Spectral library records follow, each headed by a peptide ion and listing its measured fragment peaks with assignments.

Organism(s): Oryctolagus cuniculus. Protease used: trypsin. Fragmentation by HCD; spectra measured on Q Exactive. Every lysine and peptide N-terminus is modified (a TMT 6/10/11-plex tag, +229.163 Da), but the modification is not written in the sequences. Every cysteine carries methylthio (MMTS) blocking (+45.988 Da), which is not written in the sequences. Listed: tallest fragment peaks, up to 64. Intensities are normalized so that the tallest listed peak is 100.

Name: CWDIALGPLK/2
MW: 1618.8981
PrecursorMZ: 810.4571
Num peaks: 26
104.468 10
110.071 15
121.240 9
124.232 9
176.159 12
228.252 12
230.170 100 whole tag
230.538 10
245.677 12
258.292 10
299.986 10
343.254 12
350.913 13
376.276 35 y1
379.165 20 b1
417.122 12
446.525 13
586.414 23 y3
640.858 12
643.433 46 y4
680.272 79 b3
756.517 13 y5
795.034 12
864.392 26 b5
950.767 14
1333.692 13
Posterior probability: 99%

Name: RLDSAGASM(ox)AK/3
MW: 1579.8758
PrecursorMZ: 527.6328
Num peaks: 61
110.071 16
143.081 14
154.050 6
169.965 8
171.076 10
175.119 9
193.639 14 b1++
208.084 7
230.170 41 whole tag
236.183 11
242.804 7
265.678 15
271.702 28
289.167 7 y3-NH3++
293.697 21
307.694 100 b3++
309.194 16
328.091 9
337.213 22
351.210 10 b4++
372.732 26
376.275 46 y1
386.727 9 b5++
401.306 7
415.239 28 b6++
429.206 8
436.760 58
447.161 10
447.312 82 y2
450.759 15 b7++
457.296 11
459.271 15
460.262 10
480.276 38
485.269 11 b8-H2O++
494.275 19 b8++
498.350 8
500.296 16
504.332 19
506.299 92 parent-CH4SO+++
522.623 8
530.349 31 y3-CH4SO
571.308 9
579.323 15
597.354 10 b3-NH3
614.379 14 b3
616.689 7
617.380 26 y4-CH4SO
680.380 35
684.383 10 b4-NH3
727.425 9
745.436 10 y6-CH4SO
755.425 12 b5-NH3
790.228 14
812.443 20 b6-NH3
829.471 12 b6
872.509 21
883.481 9 b7-NH3
903.502 12 y8-CH4SO
929.176 8
1078.555 8
Posterior probability: 99%